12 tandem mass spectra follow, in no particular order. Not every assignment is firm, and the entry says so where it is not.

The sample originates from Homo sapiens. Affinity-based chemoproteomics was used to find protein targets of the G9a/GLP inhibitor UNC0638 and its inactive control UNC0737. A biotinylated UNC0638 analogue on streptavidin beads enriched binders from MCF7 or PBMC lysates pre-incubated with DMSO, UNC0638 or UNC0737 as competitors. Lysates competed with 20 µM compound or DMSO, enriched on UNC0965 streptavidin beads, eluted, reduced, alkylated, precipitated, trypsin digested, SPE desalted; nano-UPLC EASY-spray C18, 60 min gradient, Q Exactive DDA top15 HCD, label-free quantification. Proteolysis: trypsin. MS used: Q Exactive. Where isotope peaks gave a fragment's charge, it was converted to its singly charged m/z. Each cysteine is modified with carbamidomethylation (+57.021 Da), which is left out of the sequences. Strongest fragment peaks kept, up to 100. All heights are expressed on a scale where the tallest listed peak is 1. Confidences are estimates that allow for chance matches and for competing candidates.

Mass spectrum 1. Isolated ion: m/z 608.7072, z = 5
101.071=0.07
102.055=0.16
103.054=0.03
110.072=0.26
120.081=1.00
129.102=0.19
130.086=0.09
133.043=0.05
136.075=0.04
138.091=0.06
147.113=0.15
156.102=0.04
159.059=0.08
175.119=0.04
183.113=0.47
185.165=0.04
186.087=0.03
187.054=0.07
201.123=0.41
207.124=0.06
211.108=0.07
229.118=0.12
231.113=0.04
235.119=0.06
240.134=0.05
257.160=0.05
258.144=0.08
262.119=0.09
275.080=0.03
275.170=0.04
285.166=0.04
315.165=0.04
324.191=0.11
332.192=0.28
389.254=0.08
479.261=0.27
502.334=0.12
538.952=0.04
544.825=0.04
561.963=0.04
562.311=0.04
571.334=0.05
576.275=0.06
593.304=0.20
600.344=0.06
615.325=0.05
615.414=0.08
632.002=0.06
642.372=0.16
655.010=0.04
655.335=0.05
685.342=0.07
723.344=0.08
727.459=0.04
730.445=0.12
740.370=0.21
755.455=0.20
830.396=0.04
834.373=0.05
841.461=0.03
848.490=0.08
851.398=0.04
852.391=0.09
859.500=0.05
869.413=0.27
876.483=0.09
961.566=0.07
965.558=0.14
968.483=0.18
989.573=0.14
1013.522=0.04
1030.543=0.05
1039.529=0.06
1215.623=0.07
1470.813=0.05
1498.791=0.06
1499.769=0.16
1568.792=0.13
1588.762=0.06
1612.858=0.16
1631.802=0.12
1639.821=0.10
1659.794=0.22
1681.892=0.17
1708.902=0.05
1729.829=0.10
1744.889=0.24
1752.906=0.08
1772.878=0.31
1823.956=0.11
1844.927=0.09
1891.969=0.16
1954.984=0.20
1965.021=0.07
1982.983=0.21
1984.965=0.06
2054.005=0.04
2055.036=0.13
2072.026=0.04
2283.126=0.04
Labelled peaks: [(147.113, "y1 +K"), (275.170, "y2 +Q"), (138.091, "y2 2+"), (332.192, "y3 +G"), (479.261, "y4 +F"), (240.134, "y4 2+"), (593.304, "y5 +N"), (740.370, "y6 +F"), (869.413, "y7 +E"), (968.483, "y8 +V"), (1039.529, "y9 +A"), (229.118, "b2 +EV"), (2072.026, "b18"), (129.102, "y1-H2O"), (130.086, "y1-NH3"), (257.160, "y2-H2O"), (258.144, "y2-NH3"), (315.165, "y3-NH3"), (576.275, "y5-NH3"), (723.344, "y6-NH3"), (851.398, "y7-H2O"), (852.391, "y7-NH3"), (211.108, "b2-H2O"), (324.191, "b3-H2O"), (965.558, "b9-H2O"), (1708.902, "b15-H2O"), (1982.983, "b17-H2O"), (2054.005, "b18-H2O"), (2283.126, "b20-NH3"), (102.055, "a1"), (201.123, "a2"), (186.087, "int(GQ)"), (207.124, "int(PH-CO)"), (235.119, "int(PH)"), (262.119, "int(FN)"), (275.080, "int(NC)"), (285.166, "int(AGR)"), (101.071, "immonium Q"), (110.072, "immonium H"), (120.081, "immonium F"), (133.043, "immonium C(cam)")]
Leading candidate: EVLAGRPLFPHVLCHNCAVEFNFGQK
Posterior probability: 90%
Calculated monoisotopic mass: 3038.5007 Da
Share of listed intensity explained: 49%

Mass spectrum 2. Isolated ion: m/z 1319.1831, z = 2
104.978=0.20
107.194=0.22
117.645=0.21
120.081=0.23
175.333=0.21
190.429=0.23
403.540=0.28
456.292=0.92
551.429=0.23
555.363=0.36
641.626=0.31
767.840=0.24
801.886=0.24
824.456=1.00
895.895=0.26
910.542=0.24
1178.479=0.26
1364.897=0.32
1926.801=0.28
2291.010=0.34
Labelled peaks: [(456.292, "y4"), (555.363, "y5 +V"), (824.456, "y8 +PGD")]
Leading candidate: GSLEIADQLQGLSLQEMPGDVPLAR
Posterior probability: 60%

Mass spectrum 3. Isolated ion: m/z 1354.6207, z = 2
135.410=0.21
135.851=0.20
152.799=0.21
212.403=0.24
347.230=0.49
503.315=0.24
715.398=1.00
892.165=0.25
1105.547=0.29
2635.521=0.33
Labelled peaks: [(347.230, "y3 +LSK"), (503.315, "y5 +GV"), (715.398, "y7 +PD")]
Leading candidate: VDSEENTLNSQTNATSGMNPDGVLSK
Posterior probability: 60%

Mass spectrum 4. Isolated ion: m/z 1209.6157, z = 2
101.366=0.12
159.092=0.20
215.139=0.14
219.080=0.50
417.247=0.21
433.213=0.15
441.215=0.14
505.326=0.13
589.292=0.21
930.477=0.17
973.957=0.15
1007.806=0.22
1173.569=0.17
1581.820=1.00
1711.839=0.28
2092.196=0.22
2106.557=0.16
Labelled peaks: [(417.247, "y3 +ELR"), (589.292, "y5 +GD"), (930.477, "y8 +VLE"), (1173.569, "y10 +EN"), (1581.820, "y14"), (219.080, "b2 +SM"), (433.213, "b4 +IT"), (215.139, "int(IT)")]
Leading candidate: SMITAGFEPVVIENVLEGDELR
Posterior probability: 90%
Calculated monoisotopic mass: 2417.2148 Da
Share of listed intensity explained: 61%

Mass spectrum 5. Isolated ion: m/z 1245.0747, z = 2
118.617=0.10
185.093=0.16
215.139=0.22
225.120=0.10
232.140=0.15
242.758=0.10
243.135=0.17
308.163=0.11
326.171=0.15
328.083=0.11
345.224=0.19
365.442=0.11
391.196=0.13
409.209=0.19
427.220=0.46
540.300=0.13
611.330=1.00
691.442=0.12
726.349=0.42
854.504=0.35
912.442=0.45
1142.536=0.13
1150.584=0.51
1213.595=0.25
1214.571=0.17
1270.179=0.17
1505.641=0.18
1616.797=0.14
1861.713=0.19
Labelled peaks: [(232.140, "y2 +GR"), (345.224, "y3 +L"), (611.330, "y5 +HE"), (726.349, "y6 +D"), (912.442, "y8 +SV"), (1142.536, "y10 +TE"), (1213.595, "y11 +A"), (243.135, "b2 +EI"), (225.120, "b2-H2O"), (326.171, "b3-H2O"), (427.220, "b4-H2O"), (540.300, "b5-H2O"), (215.139, "a2")]
Leading candidate: EITTLANNQCMATESVDHELGR
Posterior probability: 90%
Calculated monoisotopic mass: 2488.1322 Da
Share of listed intensity explained: 58%

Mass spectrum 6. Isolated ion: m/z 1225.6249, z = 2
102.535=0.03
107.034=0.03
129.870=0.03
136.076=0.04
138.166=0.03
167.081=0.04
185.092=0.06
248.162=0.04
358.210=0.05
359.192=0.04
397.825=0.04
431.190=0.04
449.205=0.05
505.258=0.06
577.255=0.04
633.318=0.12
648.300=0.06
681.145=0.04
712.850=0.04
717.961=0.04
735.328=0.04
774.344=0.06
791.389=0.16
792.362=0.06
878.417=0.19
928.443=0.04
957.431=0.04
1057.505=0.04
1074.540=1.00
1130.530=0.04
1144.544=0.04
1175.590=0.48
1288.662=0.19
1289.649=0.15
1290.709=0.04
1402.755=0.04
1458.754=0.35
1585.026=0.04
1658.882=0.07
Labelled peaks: [(248.162, "y2 +TK"), (505.258, "y4 +EQ"), (633.318, "y5 +Q"), (791.389, "y7 +GT"), (878.417, "y8 +S"), (1074.540, "y10 +PV"), (1175.590, "y11 +T"), (1288.662, "y12 +L"), (1458.754, "y14 +GL"), (1658.882, "y16 +SL"), (792.362, "b8"), (358.210, "y3-H2O"), (359.192, "y3-NH3"), (1057.505, "y10-NH3"), (774.344, "b8-H2O"), (1144.544, "b12-H2O"), (167.081, "int(SP-H2O)"), (185.092, "int(SP)"), (449.205, "int(PSYT)"), (577.255, "int(PSYTQ)"), (648.300, "int(PSYTQA)"), (136.076, "immonium Y")]
Leading candidate: GSPSYTQASLGLLTPVSGTQEQTK
Posterior probability: 90%
Calculated monoisotopic mass: 2449.2336 Da
Share of listed intensity explained: 82%

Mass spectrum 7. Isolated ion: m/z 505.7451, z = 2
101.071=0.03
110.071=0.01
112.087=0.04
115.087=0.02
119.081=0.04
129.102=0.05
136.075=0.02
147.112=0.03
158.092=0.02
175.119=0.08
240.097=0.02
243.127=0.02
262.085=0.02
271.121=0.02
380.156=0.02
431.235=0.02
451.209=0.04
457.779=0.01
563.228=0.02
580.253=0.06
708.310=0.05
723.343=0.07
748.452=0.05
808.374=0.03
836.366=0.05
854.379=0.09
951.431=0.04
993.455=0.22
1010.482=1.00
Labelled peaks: [(175.119, "y1 +R"), (431.235, "y3 +QQ"), (723.343, "y5 +YE"), (854.379, "y6 +M"), (451.209, "b3 +RMY"), (580.253, "b4 +E"), (708.310, "b5 +Q"), (836.366, "b6 +Q"), (158.092, "y1-NH3"), (271.121, "b2-NH3"), (563.228, "b4-NH3"), (808.374, "a6"), (1010.482, "parent"), (101.071, "immonium Q"), (112.087, "immonium R-NH3"), (136.075, "immonium Y")]
Leading candidate: RMYEQQR
Posterior probability: 99%
Calculated monoisotopic mass: 1009.4763 Da
Share of listed intensity explained: 75%

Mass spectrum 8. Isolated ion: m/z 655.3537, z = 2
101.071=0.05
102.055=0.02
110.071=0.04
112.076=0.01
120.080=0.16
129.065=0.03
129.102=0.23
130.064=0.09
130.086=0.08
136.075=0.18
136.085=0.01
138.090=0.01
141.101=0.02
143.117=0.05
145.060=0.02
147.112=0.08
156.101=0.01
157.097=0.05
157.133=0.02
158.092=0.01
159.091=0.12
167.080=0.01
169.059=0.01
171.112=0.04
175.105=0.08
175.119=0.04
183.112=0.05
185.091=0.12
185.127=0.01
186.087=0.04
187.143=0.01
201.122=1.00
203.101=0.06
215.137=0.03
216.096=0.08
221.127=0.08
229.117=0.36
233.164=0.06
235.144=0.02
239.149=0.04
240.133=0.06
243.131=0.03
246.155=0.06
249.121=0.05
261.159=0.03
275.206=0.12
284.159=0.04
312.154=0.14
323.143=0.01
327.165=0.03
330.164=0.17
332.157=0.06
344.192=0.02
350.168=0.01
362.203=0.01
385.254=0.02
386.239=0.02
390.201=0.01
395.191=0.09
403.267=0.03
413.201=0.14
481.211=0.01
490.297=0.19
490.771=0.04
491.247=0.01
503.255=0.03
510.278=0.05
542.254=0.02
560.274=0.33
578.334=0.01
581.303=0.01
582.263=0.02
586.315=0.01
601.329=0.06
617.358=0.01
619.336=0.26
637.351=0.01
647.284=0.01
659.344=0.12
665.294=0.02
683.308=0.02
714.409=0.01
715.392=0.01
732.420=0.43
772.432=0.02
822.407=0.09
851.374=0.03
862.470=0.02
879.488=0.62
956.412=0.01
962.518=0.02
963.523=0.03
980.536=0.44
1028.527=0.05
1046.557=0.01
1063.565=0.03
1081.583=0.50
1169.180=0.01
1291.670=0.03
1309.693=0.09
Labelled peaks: [(147.112, "y1 +K"), (275.206, "y2 +K"), (403.267, "y3 +Q"), (490.297, "y4 +S"), (619.336, "y5 +E"), (732.420, "y6 +L"), (879.488, "y7 +F"), (980.536, "y8 +T"), (490.771, "y8 2+"), (1081.583, "y9 +T"), (229.117, "b2 +DL"), (330.164, "b3 +T"), (129.102, "y1-H2O"), (130.086, "y1-NH3"), (385.254, "y3-H2O"), (386.239, "y3-NH3"), (601.329, "y5-H2O"), (714.409, "y6-H2O"), (715.392, "y6-NH3"), (962.518, "y8-H2O"), (1063.565, "y9-H2O"), (312.154, "b3-H2O"), (413.201, "b4-H2O"), (201.122, "a2"), (1309.693, "parent"), (175.105, "int(TT-CO)"), (185.091, "int(TT-H2O)"), (187.143, "int(LT-CO)"), (203.101, "int(TT)"), (215.137, "int(LT)"), (216.096, "int(SQ)"), (221.127, "int(TF-CO)"), (233.164, "int(FL-CO)"), (243.131, "int(LE)"), (249.121, "int(TF)"), (261.159, "int(FL)"), (332.157, "int(TTF-H2O)"), (344.192, "int(SQK)"), (350.168, "int(TTF)"), (362.203, "int(TFL)"), (390.201, "int(FLE)"), (491.247, "int(TFLE)"), (101.071, "immonium Q"), (102.055, "immonium E"), (120.080, "immonium F")]
Leading candidate: DLTTFLESQKK
Posterior probability: 99%
Calculated monoisotopic mass: 1308.6925 Da
Share of listed intensity explained: 73%

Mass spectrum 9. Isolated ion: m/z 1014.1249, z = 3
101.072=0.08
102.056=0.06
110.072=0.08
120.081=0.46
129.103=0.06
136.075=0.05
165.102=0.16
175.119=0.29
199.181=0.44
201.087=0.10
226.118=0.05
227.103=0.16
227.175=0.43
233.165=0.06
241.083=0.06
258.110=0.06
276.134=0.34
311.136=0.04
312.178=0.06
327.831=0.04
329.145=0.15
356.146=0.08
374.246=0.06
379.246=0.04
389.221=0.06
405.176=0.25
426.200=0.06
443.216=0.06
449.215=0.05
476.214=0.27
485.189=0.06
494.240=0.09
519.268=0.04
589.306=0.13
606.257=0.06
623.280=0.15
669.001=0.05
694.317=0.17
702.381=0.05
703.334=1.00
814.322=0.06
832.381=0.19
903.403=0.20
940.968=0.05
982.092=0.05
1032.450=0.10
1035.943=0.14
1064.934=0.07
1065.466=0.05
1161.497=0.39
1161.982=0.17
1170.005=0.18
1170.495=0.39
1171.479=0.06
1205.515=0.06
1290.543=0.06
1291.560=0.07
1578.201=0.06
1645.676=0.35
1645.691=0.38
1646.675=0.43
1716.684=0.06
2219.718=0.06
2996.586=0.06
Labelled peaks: [(175.119, "y1 +R"), (312.178, "y2 +H"), (443.216, "y3 +M"), (703.334, "y5 +PY"), (832.381, "y6 +E"), (903.403, "y7 +A"), (1032.450, "y8 +E"), (1161.497, "y9 +E"), (1290.543, "y10 +E"), (1645.676, "y13 +PEE"), (1035.943, "y18 2+"), (1170.005, "y21 2+ +PNG"), (1205.515, "y22 2+ +A"), (227.175, "b2 +IL"), (374.246, "b3 +F"), (702.381, "b6 +QEA"), (199.181, "a2"), (201.087, "int(EA)"), (226.118, "int(PGA)"), (227.103, "int(PE)"), (258.110, "int(QE)"), (276.134, "int(FQ)"), (311.136, "int(QEA-H2O)"), (329.145, "int(QEA)"), (356.146, "int(PEE)"), (389.221, "int(LFQ)"), (405.176, "int(FQE)"), (426.200, "int(QEAP)"), (476.214, "int(FQEA)"), (485.189, "int(PEEE)"), (101.072, "immonium Q"), (102.056, "immonium E"), (110.072, "immonium H"), (120.081, "immonium F"), (136.075, "immonium Y"), (1646.675, "y13 M+1")]
Leading candidate: ILFQEAPNGPGAEAPEEEEEAEPYMHR
Posterior probability: 99%
Calculated monoisotopic mass: 3039.3556 Da
Share of listed intensity explained: 72%

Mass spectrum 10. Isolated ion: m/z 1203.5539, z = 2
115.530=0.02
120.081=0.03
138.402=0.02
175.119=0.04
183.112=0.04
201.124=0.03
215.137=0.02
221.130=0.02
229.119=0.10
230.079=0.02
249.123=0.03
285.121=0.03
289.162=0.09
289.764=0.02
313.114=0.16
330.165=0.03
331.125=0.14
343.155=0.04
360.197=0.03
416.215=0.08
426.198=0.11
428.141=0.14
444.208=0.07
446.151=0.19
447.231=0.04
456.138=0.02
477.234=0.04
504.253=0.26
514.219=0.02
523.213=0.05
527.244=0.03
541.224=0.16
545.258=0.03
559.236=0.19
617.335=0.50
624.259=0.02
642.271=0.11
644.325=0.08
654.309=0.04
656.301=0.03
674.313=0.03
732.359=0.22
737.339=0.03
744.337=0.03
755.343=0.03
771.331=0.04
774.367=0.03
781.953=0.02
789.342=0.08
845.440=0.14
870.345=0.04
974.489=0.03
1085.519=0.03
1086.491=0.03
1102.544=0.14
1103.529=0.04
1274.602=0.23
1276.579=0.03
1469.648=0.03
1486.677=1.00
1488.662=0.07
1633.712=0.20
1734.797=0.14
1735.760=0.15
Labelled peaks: [(175.119, "y1 +R"), (289.162, "y3 +GG"), (360.197, "y4 +A"), (447.231, "y5 +S"), (504.253, "y6 +G"), (617.335, "y7 +L"), (732.359, "y8 +D"), (845.440, "y9 +L"), (974.489, "y10 +E"), (1102.544, "y11 +Q"), (1274.602, "y13 +GD"), (1486.677, "y15 +PD"), (1734.797, "y17 +TF"), (229.119, "b2 +LD"), (444.208, "b5 +GGT"), (559.236, "b6 +D"), (1085.519, "y11-NH3"), (1469.648, "y15-NH3"), (426.198, "b5-H2O"), (541.224, "b6-H2O"), (654.309, "b7-H2O"), (201.124, "a2"), (416.215, "a5"), (215.137, "int(IT)"), (221.130, "int(TF-CO)"), (230.079, "int(DGG)"), (249.123, "int(TF)"), (330.165, "int(TDI)"), (331.125, "int(DGGT)"), (477.234, "int(DITF)"), (120.081, "immonium F")]
Leading candidate: LDGGTDITFPDGDQELDLGSAGGR
Posterior probability: 99%
Calculated monoisotopic mass: 2405.0983 Da
Share of listed intensity explained: 68%

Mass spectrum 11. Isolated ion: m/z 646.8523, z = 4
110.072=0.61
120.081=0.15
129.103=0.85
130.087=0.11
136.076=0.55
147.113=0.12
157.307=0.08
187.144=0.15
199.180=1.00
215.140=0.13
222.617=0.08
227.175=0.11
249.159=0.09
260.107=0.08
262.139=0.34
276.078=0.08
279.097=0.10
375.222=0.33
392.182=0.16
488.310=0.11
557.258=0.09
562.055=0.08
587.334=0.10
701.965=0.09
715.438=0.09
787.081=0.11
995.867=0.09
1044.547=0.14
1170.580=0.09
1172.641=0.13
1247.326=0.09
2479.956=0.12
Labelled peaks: [(147.113, "y1 +K"), (262.139, "y2 +D"), (375.222, "y3 +L"), (488.310, "y4 +L"), (715.438, "y6 +NI"), (1044.547, "y9 +DDV"), (1172.641, "y10 +K"), (227.175, "b2 +IL"), (129.103, "y1-H2O"), (130.087, "y1-NH3"), (199.180, "a2"), (187.144, "int(TL-CO)"), (215.140, "int(TL)"), (279.097, "int(YD)"), (392.182, "int(LYD)"), (110.072, "immonium H"), (136.076, "immonium Y")]
Leading candidate: ILYDLHSEVQTLKDDVNILLDK
Posterior probability: 90%
Calculated monoisotopic mass: 2583.3796 Da
Share of listed intensity explained: 78%

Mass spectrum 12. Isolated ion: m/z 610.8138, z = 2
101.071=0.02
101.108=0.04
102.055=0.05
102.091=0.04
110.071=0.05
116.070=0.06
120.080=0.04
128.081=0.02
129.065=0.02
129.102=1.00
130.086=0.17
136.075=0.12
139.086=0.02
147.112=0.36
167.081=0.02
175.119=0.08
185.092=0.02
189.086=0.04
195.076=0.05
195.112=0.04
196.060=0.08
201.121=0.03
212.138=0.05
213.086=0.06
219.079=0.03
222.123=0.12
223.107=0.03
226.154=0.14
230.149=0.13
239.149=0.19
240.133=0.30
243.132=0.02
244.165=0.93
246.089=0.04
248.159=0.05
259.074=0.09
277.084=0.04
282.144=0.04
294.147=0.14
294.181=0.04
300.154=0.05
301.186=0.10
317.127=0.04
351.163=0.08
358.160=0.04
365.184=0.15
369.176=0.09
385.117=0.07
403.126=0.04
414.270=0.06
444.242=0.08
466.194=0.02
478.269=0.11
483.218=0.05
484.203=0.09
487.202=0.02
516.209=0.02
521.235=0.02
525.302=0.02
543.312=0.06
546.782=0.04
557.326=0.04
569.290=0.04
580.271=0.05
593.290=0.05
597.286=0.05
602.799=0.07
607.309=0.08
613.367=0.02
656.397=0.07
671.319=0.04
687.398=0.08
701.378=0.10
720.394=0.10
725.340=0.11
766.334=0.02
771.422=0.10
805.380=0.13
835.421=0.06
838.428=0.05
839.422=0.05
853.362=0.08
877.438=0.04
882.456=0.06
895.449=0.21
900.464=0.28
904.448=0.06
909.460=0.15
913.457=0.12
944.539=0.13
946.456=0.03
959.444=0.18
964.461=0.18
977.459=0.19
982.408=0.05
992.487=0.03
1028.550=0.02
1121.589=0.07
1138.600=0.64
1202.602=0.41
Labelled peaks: [(147.112, "y1 +K"), (294.147, "y2 +M[Oxidation]"), (365.184, "y3 +A"), (478.269, "y4 +L"), (607.309, "y5 +E"), (720.394, "y6 +L"), (835.421, "y7 +D"), (964.461, "y8 +E"), (546.782, "y9 2+ +K"), (129.102, "y1-H2O"), (130.086, "y1-NH3"), (230.149, "y2-CH4SO"), (301.186, "y3-CH4SO"), (414.270, "y4-CH4SO"), (543.312, "y5-CH4SO"), (656.397, "y6-CH4SO"), (771.422, "y7-CH4SO"), (900.464, "y8-CH4SO"), (946.456, "y8-H2O"), (239.149, "b2-H2O"), (240.133, "b2-NH3"), (369.176, "b3-NH3"), (483.218, "b4-H2O"), (484.203, "b4-NH3"), (597.286, "b5-NH3"), (725.340, "b6-H2O"), (838.428, "b7-H2O"), (909.460, "b8-H2O"), (101.071, "a1"), (358.160, "int(EDL)"), (487.202, "int(EDLE)"), (101.108, "immonium K"), (102.055, "immonium E")]
Leading candidate: QKEDLELAM[Oxidation]K
Posterior probability: 99%
Calculated monoisotopic mass: 1219.6118 Da
Share of listed intensity explained: 44%